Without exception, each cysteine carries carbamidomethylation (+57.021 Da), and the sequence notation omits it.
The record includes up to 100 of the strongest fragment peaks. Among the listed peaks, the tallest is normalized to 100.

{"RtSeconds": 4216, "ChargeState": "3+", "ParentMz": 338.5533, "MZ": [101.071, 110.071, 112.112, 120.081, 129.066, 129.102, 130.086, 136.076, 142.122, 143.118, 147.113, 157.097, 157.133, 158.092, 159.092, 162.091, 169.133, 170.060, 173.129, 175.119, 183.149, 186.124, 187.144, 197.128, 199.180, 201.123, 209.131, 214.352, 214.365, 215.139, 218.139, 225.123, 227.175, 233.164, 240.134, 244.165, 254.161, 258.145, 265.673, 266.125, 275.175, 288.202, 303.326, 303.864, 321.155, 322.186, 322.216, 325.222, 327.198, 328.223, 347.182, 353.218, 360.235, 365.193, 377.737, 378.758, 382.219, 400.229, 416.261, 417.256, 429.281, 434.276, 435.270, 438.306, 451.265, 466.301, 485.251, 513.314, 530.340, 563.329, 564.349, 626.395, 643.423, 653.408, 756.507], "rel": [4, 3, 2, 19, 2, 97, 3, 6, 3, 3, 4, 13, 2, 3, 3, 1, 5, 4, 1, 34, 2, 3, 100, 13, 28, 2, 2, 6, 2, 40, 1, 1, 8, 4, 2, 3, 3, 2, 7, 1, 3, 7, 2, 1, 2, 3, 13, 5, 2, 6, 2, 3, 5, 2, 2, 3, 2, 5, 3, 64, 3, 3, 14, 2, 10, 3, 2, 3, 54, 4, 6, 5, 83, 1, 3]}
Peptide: GVTILIGGKR, 0.99
Mods: none; Formula: C45H84N14O12; Theoretical neutral mass: 1012.6393 Da; Bond coverage: 7 of 9; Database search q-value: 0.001; Residues whose order the peaks leave open: G1-V2, G8-K9
Assignments: 187.144 TI-28 internal; 129.102 a2; 643.423 y6; 417.256 y4; 530.340 y5; 215.139 TI internal; 175.119 y1; 199.180 IL-28 internal; 322.216 y6^2; 197.128 TI-18 internal; 157.097 b2; 227.175 IL internal; 265.673 y5^2; 328.223 TIL internal; 400.229 y4-17; 360.235 y3; 626.395 y6-17; 429.281 y8^2; 186.124 GK internal; 466.301 b5-18; 158.092 y1-17; 378.758 y7^2; 513.314 y5-17; 756.507 y7; 353.218 b4-18; 240.134 b3-18; 258.145 b3; 209.131 y4^2; 201.123 VT internal; 173.129 VT-28 internal

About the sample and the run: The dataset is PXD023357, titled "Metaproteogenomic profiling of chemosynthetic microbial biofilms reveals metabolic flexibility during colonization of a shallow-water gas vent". Conditions of this sample: organism: microbial mat metagenome (Epsilon- and Gammaproteobacteria); material: filamentous microbial biofilm; setting: shallow-water marine gas vent, about 3 m depth; extract: total protein, Laemmli buffer and urea, in-gel trypsin digest; method: label-free nanoLC-MS/MS, C18, Q Exactive HF, data-dependent acquisition. Enzyme used for proteolysis: trypsin.